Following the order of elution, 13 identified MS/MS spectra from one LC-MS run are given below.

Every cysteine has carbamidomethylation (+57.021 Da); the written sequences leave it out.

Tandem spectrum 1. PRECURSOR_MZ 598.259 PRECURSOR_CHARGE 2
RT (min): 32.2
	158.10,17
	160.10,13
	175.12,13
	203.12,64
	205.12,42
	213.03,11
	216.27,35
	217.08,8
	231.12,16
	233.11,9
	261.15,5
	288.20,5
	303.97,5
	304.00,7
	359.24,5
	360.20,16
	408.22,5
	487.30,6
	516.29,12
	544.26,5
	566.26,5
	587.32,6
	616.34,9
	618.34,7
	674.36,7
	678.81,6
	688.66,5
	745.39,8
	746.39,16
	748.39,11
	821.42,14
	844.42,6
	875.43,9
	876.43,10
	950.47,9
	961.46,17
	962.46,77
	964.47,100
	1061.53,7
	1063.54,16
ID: M[Oxidation]GM[Oxidation]SSVYFNK (confidence 0.90)
Mods: oxidation on M1 and oxidation on M3 | Monoisotopic mass: 1194.5049 Da
Peak annotations: 261.15 -> y2, 408.22 -> y3, 566.26 -> parent-CH4SO(2+), 844.42 -> y7

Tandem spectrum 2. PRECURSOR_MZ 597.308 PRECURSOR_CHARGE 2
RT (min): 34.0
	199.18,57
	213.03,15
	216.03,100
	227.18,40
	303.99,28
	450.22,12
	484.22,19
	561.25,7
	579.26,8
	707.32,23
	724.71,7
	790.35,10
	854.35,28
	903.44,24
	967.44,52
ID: ILLM[Oxidation]QESSEK (confidence 0.99)
Mods: oxidation on M4 | Monoisotopic mass: 1192.6009 Da
Peak annotations: 199.18 -> a2, 227.18 -> b2, 450.22 -> y4, 484.22 -> y8(2+), 561.25 -> y5-H2O, 579.26 -> y5, 707.32 -> y6, 790.35 -> y7-CH4SO, 854.35 -> y7, 903.44 -> y8-CH4SO, 967.44 -> y8

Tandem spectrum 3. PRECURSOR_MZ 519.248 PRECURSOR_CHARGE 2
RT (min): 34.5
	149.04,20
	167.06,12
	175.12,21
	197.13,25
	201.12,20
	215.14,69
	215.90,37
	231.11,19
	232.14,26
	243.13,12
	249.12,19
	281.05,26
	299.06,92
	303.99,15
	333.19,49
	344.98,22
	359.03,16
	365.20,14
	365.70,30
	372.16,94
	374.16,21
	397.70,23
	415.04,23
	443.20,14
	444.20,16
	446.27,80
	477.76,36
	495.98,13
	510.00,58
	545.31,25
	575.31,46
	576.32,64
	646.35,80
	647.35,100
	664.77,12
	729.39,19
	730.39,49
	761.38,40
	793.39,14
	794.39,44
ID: EFSEEQLR (confidence 0.90)
Mods: none | Monoisotopic mass: 1036.4825 Da
Peak annotations: 175.12 -> y1, 249.12 -> a2, 545.31 -> y4, 761.38 -> y6
Probable second peptide in the scan: EIM[Oxidation]AELTGR/2 at m/z 518.26, with 232.14 -> y2, 243.13 -> b2, 333.19 -> y3, 446.27 -> y4, 575.31 -> y5, 646.35 -> y6, 793.39 -> y7

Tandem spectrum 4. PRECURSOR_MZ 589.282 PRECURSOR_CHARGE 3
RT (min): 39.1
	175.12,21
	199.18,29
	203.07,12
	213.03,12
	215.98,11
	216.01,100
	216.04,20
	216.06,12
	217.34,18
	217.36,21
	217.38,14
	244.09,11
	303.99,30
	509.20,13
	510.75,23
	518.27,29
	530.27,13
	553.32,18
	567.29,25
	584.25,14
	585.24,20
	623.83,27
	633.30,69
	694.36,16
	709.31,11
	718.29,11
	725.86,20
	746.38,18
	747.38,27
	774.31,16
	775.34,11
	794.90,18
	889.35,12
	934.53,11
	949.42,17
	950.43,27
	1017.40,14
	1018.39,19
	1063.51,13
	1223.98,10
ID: [Acetyl]-ASDGM[Oxidation]ILTNHDHQIR (confidence 0.90)
Mods: acetylation on the N-terminus and oxidation on M5 | Monoisotopic mass: 1764.8213 Da
Peak annotations: 175.12 -> y1, 510.75 -> y8(2+), 553.32 -> y4, 567.29 -> y9(2+), 623.83 -> y10(2+), 725.86 -> y12(2+)

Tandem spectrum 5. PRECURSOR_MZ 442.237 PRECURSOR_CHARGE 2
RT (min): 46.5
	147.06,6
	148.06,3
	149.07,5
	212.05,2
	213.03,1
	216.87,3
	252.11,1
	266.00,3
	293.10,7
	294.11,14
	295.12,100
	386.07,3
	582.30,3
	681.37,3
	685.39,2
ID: TTVYFPR (confidence 0.90)
Mods: none | Monoisotopic mass: 882.4600 Da
Peak annotations: 582.30 -> y4, 681.37 -> y5

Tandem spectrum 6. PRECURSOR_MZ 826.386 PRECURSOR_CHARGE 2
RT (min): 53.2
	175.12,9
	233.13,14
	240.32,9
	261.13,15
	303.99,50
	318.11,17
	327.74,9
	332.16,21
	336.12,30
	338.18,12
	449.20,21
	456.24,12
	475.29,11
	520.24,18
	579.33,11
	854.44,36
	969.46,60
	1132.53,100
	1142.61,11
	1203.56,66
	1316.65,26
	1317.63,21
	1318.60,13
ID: STM[Oxidation]LAYDSSTLQYR (confidence 0.99)
Mods: oxidation on M3 | Monoisotopic mass: 1650.7559 Da
Peak annotations: 175.12 -> y1, 233.13 -> internal M[Oxidation]L-CO, 261.13 -> internal M[Oxidation]L, 318.11 -> b3-H2O, 332.16 -> internal M[Oxidation]LA, 336.12 -> b3, 338.18 -> y2, 449.20 -> b4, 520.24 -> b5, 579.33 -> y4, 854.44 -> y7, 969.46 -> y8, 1132.53 -> y9, 1203.56 -> y10, 1316.65 -> y11

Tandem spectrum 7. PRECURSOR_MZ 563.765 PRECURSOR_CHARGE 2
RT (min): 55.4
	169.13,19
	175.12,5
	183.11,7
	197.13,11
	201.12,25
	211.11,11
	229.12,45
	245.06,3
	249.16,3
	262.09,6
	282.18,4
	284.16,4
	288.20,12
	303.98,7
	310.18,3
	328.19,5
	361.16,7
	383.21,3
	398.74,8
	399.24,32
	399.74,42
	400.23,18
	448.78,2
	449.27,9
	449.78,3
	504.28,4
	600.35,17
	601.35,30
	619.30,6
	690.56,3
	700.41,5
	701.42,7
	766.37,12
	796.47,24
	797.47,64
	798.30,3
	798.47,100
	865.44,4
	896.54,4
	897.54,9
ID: M[Oxidation]NVFDTDLR (confidence 0.90)
Mods: oxidation on M1 | Monoisotopic mass: 1125.5125 Da
Peak annotations: 175.12 -> y1, 245.06 -> b2-NH3, 262.09 -> b2, 288.20 -> y2, 361.16 -> b3, 504.28 -> y4, 619.30 -> y5, 766.37 -> y6, 865.44 -> y7
Probable second peptide in the scan: EVVPVSIPQR/2 at m/z 562.33, with 229.12 -> b2, 328.19 -> b3, 400.23 -> y3, 600.35 -> y5, 796.47 -> y7

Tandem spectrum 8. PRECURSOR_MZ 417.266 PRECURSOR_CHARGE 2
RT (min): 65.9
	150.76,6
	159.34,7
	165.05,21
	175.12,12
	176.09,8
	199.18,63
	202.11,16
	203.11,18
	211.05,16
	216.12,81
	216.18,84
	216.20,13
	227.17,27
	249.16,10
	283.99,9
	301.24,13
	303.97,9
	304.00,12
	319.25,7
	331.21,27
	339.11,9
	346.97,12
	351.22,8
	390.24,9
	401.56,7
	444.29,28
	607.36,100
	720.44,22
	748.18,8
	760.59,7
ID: LLYLGVR (confidence 0.99)
Mods: none | Monoisotopic mass: 832.5171 Da
Peak annotations: 175.12 -> y1, 199.18 -> a2, 227.17 -> b2, 331.21 -> y3, 390.24 -> b3, 444.29 -> y4, 607.36 -> y5, 720.44 -> y6

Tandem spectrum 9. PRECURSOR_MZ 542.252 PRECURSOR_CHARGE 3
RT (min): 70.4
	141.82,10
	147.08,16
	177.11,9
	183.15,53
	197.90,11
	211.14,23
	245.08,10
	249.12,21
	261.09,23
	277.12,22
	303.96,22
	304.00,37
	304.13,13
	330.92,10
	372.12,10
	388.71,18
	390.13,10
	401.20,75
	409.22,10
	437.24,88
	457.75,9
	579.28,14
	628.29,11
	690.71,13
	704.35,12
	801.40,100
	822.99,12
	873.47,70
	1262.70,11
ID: SSFEEMLPGTHFSR (confidence 0.90)
Mods: none | Monoisotopic mass: 1623.7351 Da
Peak annotations: 147.08 -> a2, 304.13 -> b3-H2O, 372.12 -> internal EEM-H2O, 390.13 -> internal EEM, 401.20 -> y7(2+), 409.22 -> y3, 457.75 -> y8(2+), 579.28 -> y10-NH3(2+), 704.35 -> y6, 801.40 -> y7

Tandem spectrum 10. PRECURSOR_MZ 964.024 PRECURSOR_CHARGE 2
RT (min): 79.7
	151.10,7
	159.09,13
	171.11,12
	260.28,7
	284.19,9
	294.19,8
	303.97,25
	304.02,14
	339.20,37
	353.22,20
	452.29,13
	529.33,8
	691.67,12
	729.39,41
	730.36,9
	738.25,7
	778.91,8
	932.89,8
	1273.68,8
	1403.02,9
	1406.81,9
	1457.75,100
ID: GLLSVPSGEQLESTPTLAK (confidence 0.90)
Mods: none | Monoisotopic mass: 1926.0310 Da
Peak annotations: 171.11 -> b2, 284.19 -> b3, 353.22 -> b4-H2O, 452.29 -> b5-H2O, 529.33 -> y5, 729.39 -> y14(2+), 778.91 -> y15(2+), 1273.68 -> y12, 1457.75 -> y14

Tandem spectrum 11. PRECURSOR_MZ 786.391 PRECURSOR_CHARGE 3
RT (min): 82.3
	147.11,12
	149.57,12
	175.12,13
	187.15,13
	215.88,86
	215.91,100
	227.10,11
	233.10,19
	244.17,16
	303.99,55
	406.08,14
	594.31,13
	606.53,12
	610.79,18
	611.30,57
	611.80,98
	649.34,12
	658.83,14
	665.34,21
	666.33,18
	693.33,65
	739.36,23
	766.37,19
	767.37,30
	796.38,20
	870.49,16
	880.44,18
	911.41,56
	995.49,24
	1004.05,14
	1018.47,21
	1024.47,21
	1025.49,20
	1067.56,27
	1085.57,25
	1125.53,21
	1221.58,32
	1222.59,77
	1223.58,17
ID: RLTQEQLDTFTLDMNAAYAR (confidence 0.90)
Mods: none | Monoisotopic mass: 2356.1481 Da
Peak annotations: 175.12 -> y1, 658.83 -> b11-NH3(2+), 665.34 -> y6, 796.38 -> y7, 911.41 -> y8, 1067.56 -> b9-H2O, 1125.53 -> y10

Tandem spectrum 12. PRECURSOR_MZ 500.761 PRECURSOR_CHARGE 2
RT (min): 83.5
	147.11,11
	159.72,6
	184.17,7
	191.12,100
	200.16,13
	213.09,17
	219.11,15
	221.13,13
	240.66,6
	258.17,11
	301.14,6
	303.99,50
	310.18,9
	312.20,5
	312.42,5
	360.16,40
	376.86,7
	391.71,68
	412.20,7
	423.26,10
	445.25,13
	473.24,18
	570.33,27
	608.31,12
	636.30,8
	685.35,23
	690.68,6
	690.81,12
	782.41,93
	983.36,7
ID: AFPDFLYK (confidence 0.99)
Mods: none | Monoisotopic mass: 999.5066 Da
Peak annotations: 147.11 -> y1, 191.12 -> a2, 213.09 -> internal PD, 219.11 -> b2, 310.18 -> y2, 360.16 -> internal FPD, 391.71 -> y6(2+), 423.26 -> y3, 473.24 -> internal PDFL, 570.33 -> y4, 636.30 -> internal PDFLY, 685.35 -> y5, 782.41 -> y6

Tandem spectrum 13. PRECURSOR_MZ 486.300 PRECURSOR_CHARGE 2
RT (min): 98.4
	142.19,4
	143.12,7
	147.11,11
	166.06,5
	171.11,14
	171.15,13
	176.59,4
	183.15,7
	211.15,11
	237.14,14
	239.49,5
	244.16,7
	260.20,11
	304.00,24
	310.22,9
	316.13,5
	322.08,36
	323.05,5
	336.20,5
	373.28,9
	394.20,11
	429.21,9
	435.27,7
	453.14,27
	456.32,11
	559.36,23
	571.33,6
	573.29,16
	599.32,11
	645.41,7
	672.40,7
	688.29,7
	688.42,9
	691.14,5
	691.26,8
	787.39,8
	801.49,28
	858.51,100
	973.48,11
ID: IGLEWLLK (confidence 0.99)
Mods: none | Monoisotopic mass: 970.5852 Da
Peak annotations: 143.12 -> a2, 147.11 -> y1, 171.11 -> b2, 260.20 -> y2, 373.28 -> y3, 429.21 -> internal LEW, 559.36 -> y4, 599.32 -> b5, 801.49 -> y6, 858.51 -> y7

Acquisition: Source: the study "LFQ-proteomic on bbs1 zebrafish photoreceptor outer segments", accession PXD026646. Sample organism: Danio rerio. Outer segments isolated from dissected retinae, sucrose gradient enrichment, iST kit digestion (trypsin), iRT spike-in; nanoLC C18 (M-Class) on Q Exactive HF-X, DDA top20 HCD, label-free quantification. Experimental condition: material: photoreceptor outer segments (retina); genotype: bbs1 knockout; time: adult, 5 months; extract: sucrose gradient enriched outer segments. The digest was prepared with trypsin. Precursors were fragmented using HCD.